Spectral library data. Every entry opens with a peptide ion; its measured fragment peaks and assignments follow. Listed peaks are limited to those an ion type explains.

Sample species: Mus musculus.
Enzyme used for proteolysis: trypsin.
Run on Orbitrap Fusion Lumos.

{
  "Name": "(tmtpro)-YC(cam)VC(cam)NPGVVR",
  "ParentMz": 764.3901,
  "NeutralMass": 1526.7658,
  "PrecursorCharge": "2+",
  "productMz": [1155.523, 1060.500, 1001.447, 900.472, 887.407, 859.409, 801.403, 727.376, 641.372, 628.307, 624.345, 600.312, 527.329, 510.303, 468.277, 440.282, 420.136, 353.218, 305.214, 257.161, 254.150, 175.119, 158.092, 136.075, 112.087],
  "rel_int": [125, 291, 222, 187, 317, 77, 231, 313, 264, 403, 277, 92, 758, 459, 396, 205, 134, 160, 517, 218, 385, 999, 136, 192, 76],
  "label": ["b(7)", "y(9)", "b(5)", "y(8)", "b(4)", "a(4)", "y(7)", "b(3)", "y(6)", "b(2)", "y(6)-NH3", "a(2)", "y(5)", "y(5)-NH3", "b(1)", "a(1)", "C(cam)VC(cam) internal", "PGVV internal", "whole tag", "y(2)-NH3", "PGV internal", "y(1)", "y(1)-NH3", "Imm-Y", "Imm-R-NH3"]
}
ID confidence: 99%

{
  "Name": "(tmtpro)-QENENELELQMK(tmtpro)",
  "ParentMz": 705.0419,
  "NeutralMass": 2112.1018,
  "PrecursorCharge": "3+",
  "productMz": [1290.606, 1048.483, 1031.454, 1020.490, 919.442, 823.501, 805.399, 777.405, 710.417, 693.391, 676.356, 582.359, 562.314, 451.319, 433.272, 305.214, 244.092, 243.133, 242.149, 226.081, 225.122, 216.097, 215.138],
  "rel_int": [90, 999, 170, 64, 229, 113, 352, 65, 156, 129, 290, 498, 218, 964, 347, 269, 128, 69, 90, 113, 64, 65, 110],
  "label": ["b(8)", "b(6)", "b(6)-NH3", "a(6)", "b(5)", "y(4)", "b(4)", "a(4)", "y(3)", "y(3)-NH3", "b(3)", "y(2)", "b(2)", "y(1)", "b(1)", "whole tag", "EN internal", "EL internal", "LQ internal", "EN-H2O internal", "EL-H2O internal", "EN-CO internal", "EL-CO internal"]
}
ID confidence: 99%

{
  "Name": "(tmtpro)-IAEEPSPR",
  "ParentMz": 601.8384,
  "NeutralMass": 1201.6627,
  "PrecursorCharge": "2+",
  "productMz": [931.504, 913.491, 844.471, 785.377, 747.419, 719.424, 714.339, 618.377, 585.298, 567.288, 489.335, 456.256, 439.229, 438.246, 418.298, 390.303, 342.177, 330.129, 305.214, 272.171, 255.145, 201.087, 185.092, 175.119, 167.082, 158.092, 157.097, 112.087],
  "rel_int": [44, 40, 30, 107, 272, 65, 37, 272, 264, 46, 124, 999, 145, 103, 215, 113, 50, 49, 266, 201, 560, 31, 46, 241, 42, 78, 40, 49],
  "label": ["b(6)", "b(6)-H2O", "b(5)", "y(7)", "b(4)", "a(4)", "y(6)", "b(3)", "y(5)", "y(5)-H2O", "b(2)", "y(4)", "y(4)-NH3", "y(4)-H2O", "b(1)", "a(1)", "y(3)-NH3", "AEE internal", "whole tag", "y(2)", "y(2)-NH3", "AE internal", "PS internal", "y(1)", "PS-H2O internal", "y(1)-NH3", "PS-CO internal", "Imm-R-NH3"]
}
ID confidence: 99%

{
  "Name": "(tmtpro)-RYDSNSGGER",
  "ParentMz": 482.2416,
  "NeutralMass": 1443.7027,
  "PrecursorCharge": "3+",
  "productMz": [1444.707, 1141.554, 1113.557, 1084.532, 1027.512, 984.399, 966.389, 821.336, 804.310, 739.404, 722.377, 706.310, 689.284, 688.299, 619.278, 607.351, 602.252, 505.235, 488.209, 470.743, 418.204, 401.177, 361.183, 344.156, 231.161, 202.082, 187.071, 175.119, 158.092, 136.075, 112.087],
  "rel_int": [675, 201, 80, 106, 80, 608, 68, 295, 97, 435, 185, 999, 143, 70, 175, 90, 122, 355, 68, 102, 222, 94, 79, 73, 98, 73, 86, 739, 233, 247, 124],
  "label": ["parent", "b(8)", "a(8)", "b(7)", "b(6)", "y(9)", "y(9)-H2O", "y(8)", "y(8)-NH3", "b(3)", "b(3)-NH3", "y(7)", "y(7)-NH3", "y(7)-H2O", "y(6)", "b(2)-NH3", "y(6)-NH3", "y(5)", "y(5)-NH3", "b(5)++", "y(4)", "y(4)-NH3", "y(3)", "y(3)-NH3", "b(1)++", "SN internal", "GE internal", "y(1)", "y(1)-NH3", "Imm-Y", "Imm-R-NH3"]
}
ID confidence: 99%

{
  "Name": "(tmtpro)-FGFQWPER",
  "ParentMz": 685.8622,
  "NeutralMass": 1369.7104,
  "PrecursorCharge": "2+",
  "productMz": [970.507, 942.511, 919.440, 784.429, 756.436, 656.371, 628.376, 587.293, 570.266, 509.303, 452.282, 424.286, 401.214, 384.187, 333.155, 305.214, 287.134, 175.118, 159.091, 158.092, 120.080],
  "rel_int": [165, 150, 321, 692, 143, 409, 151, 262, 337, 362, 287, 166, 629, 918, 154, 757, 133, 999, 526, 170, 686],
  "label": ["b(5)", "a(5)", "y(7)", "b(4)", "a(4)", "b(3)", "a(3)", "y(4)", "y(4)-NH3", "b(2)", "b(1)", "a(1)", "y(3)", "y(3)-NH3", "GFQ internal", "whole tag", "y(2)-NH3", "y(1)", "Imm-W", "y(1)-NH3", "Imm-F"]
}
ID confidence: 99%